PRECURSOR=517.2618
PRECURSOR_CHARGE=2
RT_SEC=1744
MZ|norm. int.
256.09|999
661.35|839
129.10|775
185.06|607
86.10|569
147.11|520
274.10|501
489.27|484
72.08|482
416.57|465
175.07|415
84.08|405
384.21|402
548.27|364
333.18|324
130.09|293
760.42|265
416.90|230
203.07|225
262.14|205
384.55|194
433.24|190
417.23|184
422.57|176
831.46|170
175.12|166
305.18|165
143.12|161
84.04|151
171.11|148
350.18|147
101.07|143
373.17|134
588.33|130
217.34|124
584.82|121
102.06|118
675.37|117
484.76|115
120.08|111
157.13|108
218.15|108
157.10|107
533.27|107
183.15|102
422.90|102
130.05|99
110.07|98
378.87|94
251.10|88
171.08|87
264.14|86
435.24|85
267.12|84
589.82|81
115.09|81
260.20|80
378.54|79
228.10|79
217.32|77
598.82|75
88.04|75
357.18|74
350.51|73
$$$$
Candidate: DSAVLDQSAK (0.99)
Modifications: none | Formula: C42H72N12O18 | Monoisotopic mass: 1032.5088 Da | Mass error: +0.3 ppm | Explained intensity: 61% | Cleavages seen: 8 of 9 | Protein match: Rab11 family-interacting protein 5 (Rab11fip5, Q8R361) | Protein positions: 579-588 | Protein's organism: Mus musculus | Measured neutral mass: 1032.509 Da | Order taken from the database: D1-S2
What each peak is: 72.08 is imm(V); 84.04 is imm(Q-NH3); 84.08 is imm(K-NH3); 86.10 is imm(L/I); 88.04 is a1+; 101.07 is imm(Q); 129.10 is y1-H2O+; 130.09 is y1-NH3+; 143.12 is AV-CO internal; 147.11 is y1+; 171.11 is AV internal; 175.07 is a2+; 185.06 is b2-H2O+; 203.07 is b2+; 218.15 is y2+; 256.09 is b3-H2O+; 274.10 is b3+; 305.18 is y3+; 357.18 is LDQ internal; 373.17 is b4+; 433.24 is y4+; 548.27 is y5+; 661.35 is y6+; 760.42 is y7+; 831.46 is y8+

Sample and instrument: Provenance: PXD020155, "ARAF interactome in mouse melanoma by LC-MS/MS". The sample was taken from Mus musculus. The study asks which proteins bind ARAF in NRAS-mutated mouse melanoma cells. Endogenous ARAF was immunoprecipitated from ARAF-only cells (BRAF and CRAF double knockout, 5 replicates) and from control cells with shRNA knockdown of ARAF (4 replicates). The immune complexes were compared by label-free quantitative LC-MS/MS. Sample details: strain: NRAS-mutated mouse melanoma cells; material: cultured melanoma cells; medium: HAM F-12 with 10% fetal bovine serum; extract: anti-ARAF immunoprecipitation, on-bead tryptic digest. Protease: trypsin. The instrument was Q Exactive HF-X, and the fragmentation method was HCD.